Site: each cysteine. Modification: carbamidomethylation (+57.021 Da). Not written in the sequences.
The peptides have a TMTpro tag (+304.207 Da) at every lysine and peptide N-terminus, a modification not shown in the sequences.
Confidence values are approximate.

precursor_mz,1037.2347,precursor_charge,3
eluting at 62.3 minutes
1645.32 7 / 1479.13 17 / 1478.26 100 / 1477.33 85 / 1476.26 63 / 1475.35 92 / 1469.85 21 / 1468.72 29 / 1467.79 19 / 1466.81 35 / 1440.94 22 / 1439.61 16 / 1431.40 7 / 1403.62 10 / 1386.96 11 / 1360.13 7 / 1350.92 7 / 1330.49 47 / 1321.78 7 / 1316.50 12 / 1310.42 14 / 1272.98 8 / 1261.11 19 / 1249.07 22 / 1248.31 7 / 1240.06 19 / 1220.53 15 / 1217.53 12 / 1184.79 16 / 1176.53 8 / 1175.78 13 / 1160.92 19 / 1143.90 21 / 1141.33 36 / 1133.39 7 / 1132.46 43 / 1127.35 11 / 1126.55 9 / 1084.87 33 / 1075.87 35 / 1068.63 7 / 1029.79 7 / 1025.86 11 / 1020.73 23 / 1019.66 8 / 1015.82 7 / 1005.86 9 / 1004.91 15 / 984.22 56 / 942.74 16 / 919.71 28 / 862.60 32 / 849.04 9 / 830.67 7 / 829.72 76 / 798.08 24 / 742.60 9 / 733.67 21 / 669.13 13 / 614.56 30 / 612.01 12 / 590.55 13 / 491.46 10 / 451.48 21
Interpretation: SVVSLKNEEENENSISQYK
Estimated confidence: near certain
Other candidates: none close
Elemental formula: C116[13C]21H224N28[15N]6O46
Calculated monoisotopic mass: 3108.6761 Da
Precursor mass error: +2.0 ppm
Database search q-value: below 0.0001
Organism: Homo sapiens
Order taken from the database: none
Ion assignments: y1 = 451.48, b2 = 491.46, b3 = 590.55, b6++ = 612.01, y2 = 614.56, b7++ = 669.13, b8++ = 733.67, y3 = 742.60, b9++ = 798.08, y4 = 829.72, y4 iso1 = 830.67, b10++ = 862.60, b11++ = 919.71, y5 = 942.74, b12++ = 984.22, y6 = 1029.79, b14-H2O++ = 1075.87, b14++ = 1084.87, b15-H2O++ = 1132.46, b15++ = 1141.33, y7 = 1143.90, y14++ = 1160.92, b16-H2O++ = 1175.78, b16++ = 1184.79, y15++ = 1217.53, b17-H2O++ = 1240.06, b17++ = 1249.07, y16++ = 1261.11, y8 = 1272.98, y17++ = 1310.42, b18++ = 1330.49, y18-H2O++ = 1350.92, y18++ = 1360.13, y9 = 1386.96

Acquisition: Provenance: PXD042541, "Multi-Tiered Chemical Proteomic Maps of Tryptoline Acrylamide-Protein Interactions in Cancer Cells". Sample organism: Homo sapiens. The sample: strain: Ramos; material: cells. Cleavage enzyme: trypsin. The technique used to fragment the peptides was CID. The fragment scans are low resolution (about ±0.5 m/z).